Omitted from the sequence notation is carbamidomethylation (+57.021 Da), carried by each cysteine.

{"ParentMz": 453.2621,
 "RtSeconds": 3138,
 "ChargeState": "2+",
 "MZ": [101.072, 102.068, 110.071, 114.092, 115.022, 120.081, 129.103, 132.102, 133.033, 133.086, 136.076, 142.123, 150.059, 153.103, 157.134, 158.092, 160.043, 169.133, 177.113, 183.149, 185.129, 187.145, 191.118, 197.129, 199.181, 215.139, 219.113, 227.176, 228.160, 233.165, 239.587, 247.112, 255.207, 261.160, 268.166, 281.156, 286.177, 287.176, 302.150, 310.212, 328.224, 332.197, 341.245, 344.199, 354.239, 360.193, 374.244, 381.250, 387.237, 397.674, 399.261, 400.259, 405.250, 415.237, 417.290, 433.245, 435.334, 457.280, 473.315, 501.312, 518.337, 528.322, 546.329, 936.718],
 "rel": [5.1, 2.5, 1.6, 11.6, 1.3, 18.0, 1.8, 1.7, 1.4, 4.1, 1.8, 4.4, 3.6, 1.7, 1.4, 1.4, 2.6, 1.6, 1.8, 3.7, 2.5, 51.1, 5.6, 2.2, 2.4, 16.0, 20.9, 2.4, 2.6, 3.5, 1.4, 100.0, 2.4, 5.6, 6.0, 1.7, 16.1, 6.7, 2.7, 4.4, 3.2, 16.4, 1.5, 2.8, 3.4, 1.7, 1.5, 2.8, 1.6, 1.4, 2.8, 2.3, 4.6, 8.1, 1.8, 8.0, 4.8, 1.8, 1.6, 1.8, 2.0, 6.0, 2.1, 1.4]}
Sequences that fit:
1) TIAFLLPM	99%
Elemental formula: C44H72N8O10S
Mass error: +0.5 ppm
Backbone bonds with an ion: 6 of 7
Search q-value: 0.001
Protein match: Probable ATP-dependent RNA helicase DDX46 (DDX46, Q7L014)
Residues: 423-430
Species: Homo sapiens
Measured neutral mass: 904.510 Da
Termini: one end was not made by the enzyme
Stretches of unproven order: T1-I2
Fragment assignments: 150.059: y1; 247.112: y2; 360.193: y3; 215.139: b2; 286.177: b3; 433.245: b4; 546.329: b5; 197.129: b2-H2O; 268.166: b3-H2O; 415.237: b4-H2O; 528.322: b5-H2O; 187.145: a2; 405.250: a4; 518.337: a5; 157.134: int IA-CO; 185.129: int IA; 191.118: int AF-CO; 199.181: int LL-CO; 219.113: int AF; 227.176: int LL; 233.165: int FL-CO; 261.160: int FL; 332.197: int IAF; 374.244: int FLL; 120.081: Imm-F

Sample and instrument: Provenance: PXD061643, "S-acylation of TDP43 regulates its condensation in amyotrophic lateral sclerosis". The origin of the sample is Homo sapiens. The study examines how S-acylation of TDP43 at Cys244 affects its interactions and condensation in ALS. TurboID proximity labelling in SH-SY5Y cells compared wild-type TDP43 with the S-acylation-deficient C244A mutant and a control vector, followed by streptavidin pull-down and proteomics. Recorded for this sample: strain: SH-SY5Y; material: cells; genotype: TurboID-TDP43 wild type; extract: streptavidin pull-down. Protease: trypsin. The mass spectrometer used was Q Exactive, with HCD as the fragmentation method.